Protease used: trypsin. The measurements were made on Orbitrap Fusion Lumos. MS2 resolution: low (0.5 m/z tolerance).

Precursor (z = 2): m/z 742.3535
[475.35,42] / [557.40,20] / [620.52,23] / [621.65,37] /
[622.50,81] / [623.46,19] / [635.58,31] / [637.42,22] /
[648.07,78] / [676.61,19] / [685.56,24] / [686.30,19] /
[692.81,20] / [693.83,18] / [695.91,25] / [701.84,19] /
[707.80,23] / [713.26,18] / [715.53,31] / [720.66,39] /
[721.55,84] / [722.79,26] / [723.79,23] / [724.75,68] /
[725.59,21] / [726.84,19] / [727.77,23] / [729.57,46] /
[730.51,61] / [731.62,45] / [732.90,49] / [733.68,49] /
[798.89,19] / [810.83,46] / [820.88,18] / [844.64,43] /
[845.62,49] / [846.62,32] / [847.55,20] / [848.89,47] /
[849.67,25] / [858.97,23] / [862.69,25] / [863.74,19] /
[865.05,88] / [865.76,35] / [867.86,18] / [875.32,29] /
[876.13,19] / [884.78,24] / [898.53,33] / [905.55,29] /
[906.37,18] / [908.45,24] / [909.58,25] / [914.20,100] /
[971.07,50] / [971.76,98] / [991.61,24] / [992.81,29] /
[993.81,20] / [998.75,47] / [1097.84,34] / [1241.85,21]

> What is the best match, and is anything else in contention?
ELGGENYVFWGGR, secure, 98%

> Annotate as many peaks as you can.
721.55	y6
622.50	y5
998.75	y8
475.35	y4
621.65	y11^2+
862.69	b8
884.78	y7
991.61	b9-H2O
1241.85	y11
623.46	y5 13C

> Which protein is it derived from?
Xylose isomerase (SELMODRAFT_161472, D8T6H4), residues 221 to 233; the same sequence is also encoded elsewhere (other genes: 2).

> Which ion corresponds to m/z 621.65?
The signal at m/z 621.65 corresponds to y11^2+, namely the last 11 residues (GGENYVFWGGR), charge 2+.